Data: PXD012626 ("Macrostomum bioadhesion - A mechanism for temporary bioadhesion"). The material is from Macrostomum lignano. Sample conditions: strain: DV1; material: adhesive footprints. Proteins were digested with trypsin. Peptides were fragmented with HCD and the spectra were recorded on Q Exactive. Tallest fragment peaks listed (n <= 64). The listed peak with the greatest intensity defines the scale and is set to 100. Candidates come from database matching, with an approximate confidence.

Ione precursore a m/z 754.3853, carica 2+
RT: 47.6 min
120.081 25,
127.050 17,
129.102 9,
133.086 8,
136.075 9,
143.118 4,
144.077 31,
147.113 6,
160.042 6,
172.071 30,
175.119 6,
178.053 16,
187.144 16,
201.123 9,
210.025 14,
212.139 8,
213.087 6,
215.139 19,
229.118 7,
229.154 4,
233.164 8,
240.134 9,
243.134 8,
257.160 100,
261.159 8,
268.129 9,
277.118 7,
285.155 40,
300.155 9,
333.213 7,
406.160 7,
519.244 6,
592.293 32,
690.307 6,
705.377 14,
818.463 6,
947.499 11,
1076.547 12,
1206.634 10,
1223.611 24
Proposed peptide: (+57.02)-NLFEELIGSDSVK
Probability: 85%
Not ruled out: anything else (15%)
Elemental formula: C66H106N16O24
Calculated monoisotopic mass: 1506.7566 Da
Error: -0.4 ppm
Matched intensity: 74%
Cleavages seen: 9 of 12
Residues the ladder does not order: G8-D10, S11-V12
Marked peaks: 147.113 y(1)+ | 333.213 y(3)+ | 592.293 y(6)+ | 705.377 y(7)+ | 818.463 y(8)+ | 947.499 y(9)+ | 1076.547 y(10)+ | 1223.611 y(11)+ | 172.071 b(1)+ | 285.155 b(2)+ | 690.307 b(5)+ | 129.102 y(1)-H2O+ | 229.154 y(2)-NH3+ | 268.129 b(2)-NH3+ | 144.077 a(1)+ | 257.160 a(2)+ | 215.139 internal EL-CO | 233.164 internal LF-CO | 243.134 internal EL | 261.159 internal LF | 277.118 internal FE | 406.160 internal FEE | 519.244 internal LFEE | 120.081 immonium F